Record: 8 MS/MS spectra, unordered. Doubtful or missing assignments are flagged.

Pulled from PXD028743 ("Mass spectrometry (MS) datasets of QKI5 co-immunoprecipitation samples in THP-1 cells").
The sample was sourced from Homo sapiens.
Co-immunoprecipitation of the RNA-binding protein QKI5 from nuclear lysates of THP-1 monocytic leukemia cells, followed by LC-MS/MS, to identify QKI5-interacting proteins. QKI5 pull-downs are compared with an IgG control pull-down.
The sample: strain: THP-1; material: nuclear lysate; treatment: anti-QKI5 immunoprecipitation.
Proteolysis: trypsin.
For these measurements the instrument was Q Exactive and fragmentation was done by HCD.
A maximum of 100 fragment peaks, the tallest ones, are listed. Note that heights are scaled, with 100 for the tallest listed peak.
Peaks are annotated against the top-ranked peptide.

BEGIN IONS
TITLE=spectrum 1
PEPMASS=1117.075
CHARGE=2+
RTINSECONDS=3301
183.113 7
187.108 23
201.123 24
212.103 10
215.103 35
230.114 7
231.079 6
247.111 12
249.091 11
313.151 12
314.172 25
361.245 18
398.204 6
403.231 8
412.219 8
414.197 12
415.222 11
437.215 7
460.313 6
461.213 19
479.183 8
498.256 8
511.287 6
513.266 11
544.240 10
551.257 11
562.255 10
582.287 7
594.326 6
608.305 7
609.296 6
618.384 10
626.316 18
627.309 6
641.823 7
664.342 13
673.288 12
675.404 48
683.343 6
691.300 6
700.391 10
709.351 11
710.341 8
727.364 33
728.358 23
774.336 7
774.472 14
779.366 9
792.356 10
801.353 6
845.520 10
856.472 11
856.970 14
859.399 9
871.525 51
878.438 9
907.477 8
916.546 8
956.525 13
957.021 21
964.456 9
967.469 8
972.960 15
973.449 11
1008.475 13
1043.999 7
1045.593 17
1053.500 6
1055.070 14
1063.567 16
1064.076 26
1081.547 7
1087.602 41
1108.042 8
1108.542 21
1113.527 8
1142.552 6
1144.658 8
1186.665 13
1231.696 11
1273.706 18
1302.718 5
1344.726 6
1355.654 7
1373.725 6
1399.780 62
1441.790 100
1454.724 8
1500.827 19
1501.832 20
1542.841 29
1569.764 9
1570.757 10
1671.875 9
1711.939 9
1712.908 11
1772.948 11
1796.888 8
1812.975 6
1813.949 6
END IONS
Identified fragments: 361.245 y3, 460.313 y4, 618.384 y6, 675.404 y7, 774.472 y8, 871.525 y9, 1087.602 y11, 1186.665 y12, 1273.706 y13, 1441.790 y15, 1542.841 y16, 1671.875 y17, 215.103 b2, 314.172 b3, 562.255 b5, 691.300 b6, 498.256 b5-CH4SO, 544.240 b5-H2O, 673.288 b6-H2O, 774.336 b7-H2O, 187.108 a2, 183.113 internal TV-H2O, 201.123 internal TV, 231.079 internal M[+15.9949]T-H2O, 247.111 internal VM[+15.9949], 249.091 internal M[+15.9949]T, 412.219 internal PVGGT, 479.183 internal M[+15.9949]TQ[+0.9840]T, 511.287 internal PVGGTV
Possible sequences:
* DVVM[+15.9949]TQ[+0.9840]TPASVSEPVGGTVTIK | 0.95

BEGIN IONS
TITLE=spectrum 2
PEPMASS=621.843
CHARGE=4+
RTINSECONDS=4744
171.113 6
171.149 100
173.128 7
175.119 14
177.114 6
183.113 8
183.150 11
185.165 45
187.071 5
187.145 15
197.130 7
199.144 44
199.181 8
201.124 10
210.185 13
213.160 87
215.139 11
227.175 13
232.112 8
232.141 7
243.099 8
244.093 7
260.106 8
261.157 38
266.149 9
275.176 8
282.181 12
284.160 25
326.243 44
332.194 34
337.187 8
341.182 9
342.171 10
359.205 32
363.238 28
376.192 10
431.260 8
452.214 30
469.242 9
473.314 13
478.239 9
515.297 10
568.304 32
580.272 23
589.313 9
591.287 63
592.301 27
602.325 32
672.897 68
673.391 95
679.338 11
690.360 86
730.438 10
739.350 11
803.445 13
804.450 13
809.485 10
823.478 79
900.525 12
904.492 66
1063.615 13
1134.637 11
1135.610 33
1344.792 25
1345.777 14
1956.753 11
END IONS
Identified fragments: 261.157 y2, 332.194 y3, 431.260 y4, 591.287 y5, 690.360 y6, 803.445 y7, 904.492 y8, 213.160 b2, 326.243 b3, 473.314 b4, 809.485 b8, 1134.637 b11-NH3, 185.165 a2, 266.149 internal PPA, 337.187 internal PPAA, 452.214 internal PPAAD, 580.272 internal PPAADQ, 804.450 y7 isotope
Possible sequences:
* VLIFPPAADQVATGTVTIVC[+57.0215]VANK | 0.90

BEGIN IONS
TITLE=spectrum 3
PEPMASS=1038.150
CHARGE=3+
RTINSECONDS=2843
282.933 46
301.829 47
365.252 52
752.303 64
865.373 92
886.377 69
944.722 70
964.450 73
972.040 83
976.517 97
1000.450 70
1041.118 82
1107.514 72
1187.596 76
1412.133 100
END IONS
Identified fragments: 865.373 y7, 752.303 b6, 1412.133 b25++
Possible sequences:
* C[+57.0215]LYEGETAQIQSHISDTSIILSM[+15.9949]DNNR as its M+1 isotope | 0.55

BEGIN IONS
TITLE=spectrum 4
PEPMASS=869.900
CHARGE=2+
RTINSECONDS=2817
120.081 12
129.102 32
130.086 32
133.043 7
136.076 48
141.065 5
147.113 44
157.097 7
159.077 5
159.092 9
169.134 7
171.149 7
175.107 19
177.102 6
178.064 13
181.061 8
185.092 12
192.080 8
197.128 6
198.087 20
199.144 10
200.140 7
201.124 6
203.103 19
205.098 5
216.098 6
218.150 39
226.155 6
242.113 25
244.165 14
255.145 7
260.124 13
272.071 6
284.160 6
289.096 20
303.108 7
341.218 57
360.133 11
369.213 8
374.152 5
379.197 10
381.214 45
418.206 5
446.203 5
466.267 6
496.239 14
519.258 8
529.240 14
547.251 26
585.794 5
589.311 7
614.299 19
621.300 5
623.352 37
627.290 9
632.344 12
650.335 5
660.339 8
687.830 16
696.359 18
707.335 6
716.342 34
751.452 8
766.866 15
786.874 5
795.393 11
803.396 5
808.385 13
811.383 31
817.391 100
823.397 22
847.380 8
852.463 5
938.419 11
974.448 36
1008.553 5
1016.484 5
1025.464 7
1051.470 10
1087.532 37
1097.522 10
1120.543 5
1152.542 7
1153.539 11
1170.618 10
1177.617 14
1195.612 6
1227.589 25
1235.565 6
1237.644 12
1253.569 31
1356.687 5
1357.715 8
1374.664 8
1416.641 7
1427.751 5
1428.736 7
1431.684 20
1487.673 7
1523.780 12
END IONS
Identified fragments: 147.113 y1, 218.150 y2, 381.214 y3, 496.239 y4, 696.359 y6, 811.383 y7, 974.448 y8, 1087.532 y9, 203.103 b2, 260.124 b3, 129.102 y1-H2O, 130.086 y1-NH3, 200.140 y2-H2O, 201.124 y2-NH3, 185.092 b2-H2O, 242.113 b3-H2O, 446.203 b5-H2O, 175.107 a2, 120.081 imm(F), 136.076 imm(Y)
Possible sequences:
* TTGFGM[+57.0215]IYDSLDYAK | 0.70

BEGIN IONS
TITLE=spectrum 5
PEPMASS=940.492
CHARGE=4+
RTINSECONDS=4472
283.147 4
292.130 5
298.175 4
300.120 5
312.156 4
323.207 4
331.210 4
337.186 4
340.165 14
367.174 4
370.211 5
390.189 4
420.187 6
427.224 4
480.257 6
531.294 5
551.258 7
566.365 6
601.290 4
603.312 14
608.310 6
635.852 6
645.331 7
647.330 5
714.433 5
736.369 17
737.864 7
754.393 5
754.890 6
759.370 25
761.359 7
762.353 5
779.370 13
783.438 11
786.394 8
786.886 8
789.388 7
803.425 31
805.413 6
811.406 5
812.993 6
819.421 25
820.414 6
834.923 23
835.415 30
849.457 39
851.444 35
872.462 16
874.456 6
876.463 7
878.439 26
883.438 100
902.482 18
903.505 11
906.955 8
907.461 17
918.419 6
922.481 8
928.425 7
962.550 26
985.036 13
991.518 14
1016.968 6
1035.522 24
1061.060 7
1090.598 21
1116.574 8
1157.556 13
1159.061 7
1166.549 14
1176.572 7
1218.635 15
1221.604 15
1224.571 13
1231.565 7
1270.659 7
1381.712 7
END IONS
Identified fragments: 1224.571 y10, 737.864 y12++, 786.394 y13++, 834.923 y14++, 883.438 y15++, 367.174 b3, 480.257 b4, 608.310 b5, 736.369 b6, 849.457 b7, 962.550 b8, 1090.598 b9, 1218.635 b10, 1381.712 b11, 819.421 b13++, 851.444 y15-CH4SO++, 370.211 internal QLQ, 420.187 internal QQY
Possible sequences:
* HTQLQQILQQYQQIIQPPPHIQTM[+15.9949]SVDMQLR as its M+2 isotope | 0.60
* HTQLQQILQQYQQIIQPPPHIQTMSVDM[+15.9949]QLR as its M+2 isotope | 0.35
Same sequence; the site is what is uncertain.

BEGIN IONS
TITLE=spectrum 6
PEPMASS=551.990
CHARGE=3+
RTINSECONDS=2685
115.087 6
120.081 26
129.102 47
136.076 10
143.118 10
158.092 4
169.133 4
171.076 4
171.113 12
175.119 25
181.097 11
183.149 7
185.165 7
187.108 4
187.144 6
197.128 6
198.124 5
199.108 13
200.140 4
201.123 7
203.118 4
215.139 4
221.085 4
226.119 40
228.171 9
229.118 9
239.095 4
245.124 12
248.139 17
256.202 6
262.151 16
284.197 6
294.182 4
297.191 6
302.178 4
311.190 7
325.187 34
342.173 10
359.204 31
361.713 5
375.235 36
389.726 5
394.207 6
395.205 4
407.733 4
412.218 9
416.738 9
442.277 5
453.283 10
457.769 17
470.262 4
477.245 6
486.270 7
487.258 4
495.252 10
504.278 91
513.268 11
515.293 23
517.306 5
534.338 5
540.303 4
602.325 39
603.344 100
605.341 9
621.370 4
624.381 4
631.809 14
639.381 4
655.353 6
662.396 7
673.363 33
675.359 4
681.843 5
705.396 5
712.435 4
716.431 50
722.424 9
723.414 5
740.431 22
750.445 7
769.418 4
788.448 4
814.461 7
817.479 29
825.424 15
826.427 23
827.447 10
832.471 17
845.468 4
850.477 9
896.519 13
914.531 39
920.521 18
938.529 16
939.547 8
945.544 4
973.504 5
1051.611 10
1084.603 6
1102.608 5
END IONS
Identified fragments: 175.119 y1, 262.151 y2, 504.278 y4, 603.344 y5, 302.178 y5++, 716.431 y6, 817.479 y7, 914.531 y8, 457.769 y8++, 1102.608 y10, 228.171 b2, 453.283 b4, 639.381 b6, 740.431 b7, 938.529 b9, 1051.611 b10, 158.092 y1-NH3, 245.124 y2-NH3, 486.270 y4-H2O, 896.519 y8-H2O, 1084.603 y10-H2O, 534.338 b5-H2O, 621.370 b6-H2O, 311.190 b6-H2O++, 722.424 b7-H2O, 361.713 b7-H2O++, 920.521 b9-H2O, 517.306 b10-H2O++, 712.435 a7, 169.133 internal VP-CO, 171.113 internal TP-CO, 181.097 internal TP-H2O, 187.108 internal VS, 187.144 internal TL-CO, 197.128 internal VP, 198.124 internal PQ-CO, 199.108 internal TP, 215.139 internal TL, 226.119 internal PQ, 325.187 internal VPQ, 412.218 internal PQVS, 513.268 internal PQVST
Possible sequences:
* KVPQVSTPTLVE[+14.0157]VSR | 0.30

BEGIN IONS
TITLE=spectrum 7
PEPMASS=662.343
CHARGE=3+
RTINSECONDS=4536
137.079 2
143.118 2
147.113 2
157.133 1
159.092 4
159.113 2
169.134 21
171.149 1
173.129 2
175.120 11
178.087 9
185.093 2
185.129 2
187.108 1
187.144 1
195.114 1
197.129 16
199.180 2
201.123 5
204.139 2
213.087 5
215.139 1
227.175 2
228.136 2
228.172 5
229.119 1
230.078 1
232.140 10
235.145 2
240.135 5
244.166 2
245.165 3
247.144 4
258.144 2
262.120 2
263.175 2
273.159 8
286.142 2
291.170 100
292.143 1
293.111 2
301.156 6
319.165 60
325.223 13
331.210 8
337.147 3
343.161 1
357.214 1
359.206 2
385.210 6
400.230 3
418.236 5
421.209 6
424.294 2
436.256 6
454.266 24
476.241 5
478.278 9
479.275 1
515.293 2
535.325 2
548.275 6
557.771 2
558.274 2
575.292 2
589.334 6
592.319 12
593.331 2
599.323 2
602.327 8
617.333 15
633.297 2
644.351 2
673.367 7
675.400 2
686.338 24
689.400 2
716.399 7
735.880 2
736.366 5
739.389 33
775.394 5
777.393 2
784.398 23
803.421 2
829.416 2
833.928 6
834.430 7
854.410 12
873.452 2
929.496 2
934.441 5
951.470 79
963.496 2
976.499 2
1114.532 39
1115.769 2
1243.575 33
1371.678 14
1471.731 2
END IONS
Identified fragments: 175.120 y1, 232.140 y2, 331.210 y3, 478.278 y4, 592.319 y5, 739.389 y6, 854.410 y7, 951.470 y8, 476.241 y8++, 1114.532 y9, 557.771 y9++, 1243.575 y10, 1371.678 y11, 686.338 y11++, 735.880 y12++, 784.398 y13++, 833.928 y14++, 319.165 b2, 418.236 b3, 515.293 b4, 436.256 b7++, 575.292 y5-NH3, 934.441 y8-NH3, 775.394 y13-H2O++, 301.156 b2-H2O, 400.230 b3-H2O, 291.170 a2, 169.134 internal VP-CO, 185.093 internal PD-CO, 197.129 internal VP, 213.087 internal PD, 228.172 internal VK, 240.135 internal KE-H2O, 247.144 internal FV, 258.144 internal KE, 262.120 internal FN, 293.111 internal EY, 325.223 internal PVK, 357.214 internal VKE, 421.209 internal KEY, 424.294 internal VPVK, 454.266 internal PVKE, 617.333 internal PVKEY, 558.274 y9++ isotope, 834.430 y14++ isotope
Possible sequences:
* [+42.0106]-LYVPVKEYPDFNFVGR | 0.85

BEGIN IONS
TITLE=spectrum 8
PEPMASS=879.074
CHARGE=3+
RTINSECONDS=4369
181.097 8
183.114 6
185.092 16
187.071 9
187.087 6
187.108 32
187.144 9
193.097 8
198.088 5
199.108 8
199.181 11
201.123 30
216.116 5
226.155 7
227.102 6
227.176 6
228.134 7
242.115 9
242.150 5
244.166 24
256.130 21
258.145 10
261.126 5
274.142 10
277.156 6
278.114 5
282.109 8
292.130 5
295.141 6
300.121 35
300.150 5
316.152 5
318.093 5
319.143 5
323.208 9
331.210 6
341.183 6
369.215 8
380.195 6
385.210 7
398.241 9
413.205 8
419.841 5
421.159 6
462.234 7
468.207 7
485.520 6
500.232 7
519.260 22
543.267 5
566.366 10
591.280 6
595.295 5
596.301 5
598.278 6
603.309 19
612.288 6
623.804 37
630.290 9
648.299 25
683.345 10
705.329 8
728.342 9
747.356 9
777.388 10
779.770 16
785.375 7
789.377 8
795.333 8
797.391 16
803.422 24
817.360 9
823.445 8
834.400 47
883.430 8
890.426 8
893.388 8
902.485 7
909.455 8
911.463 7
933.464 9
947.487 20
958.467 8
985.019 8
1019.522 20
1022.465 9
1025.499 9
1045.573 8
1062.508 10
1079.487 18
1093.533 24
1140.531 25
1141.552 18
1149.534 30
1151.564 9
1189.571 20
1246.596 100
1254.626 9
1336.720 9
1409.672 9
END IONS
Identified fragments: 462.234 y3, 747.356 y5, 834.400 y6, 947.487 y7, 1062.508 y8, 1149.534 y9, 1246.596 y10, 623.804 y10++, 1409.672 y11, 705.329 y11++, 187.108 b2, 274.142 b3, 648.299 b6, 795.333 b7, 1022.465 b9, 1079.487 b10, 258.145 y2-H2O, 817.360 y6-NH3, 256.130 b3-H2O, 369.215 b4-H2O, 630.290 b6-H2O, 890.426 b8-H2O, 958.467 b9-CH4SO, 282.109 internal PSD-H2O, 300.121 internal PSD, 316.152 internal SDI, 319.143 internal NGF, 413.205 internal PSDI, 421.159 internal C[+57.0215]M[+15.9949]I, 500.232 internal PSDIS
Possible sequences:
* SVSLTC[+57.0215]M[+15.9949]INGFYPSDISVE[+57.0215]WEK | 0.55
* SVSLTC[+57.0215]M[+15.9949]INGFYPSDISVEWE[+57.0215]K | 0.15
Same sequence; the site is what is uncertain.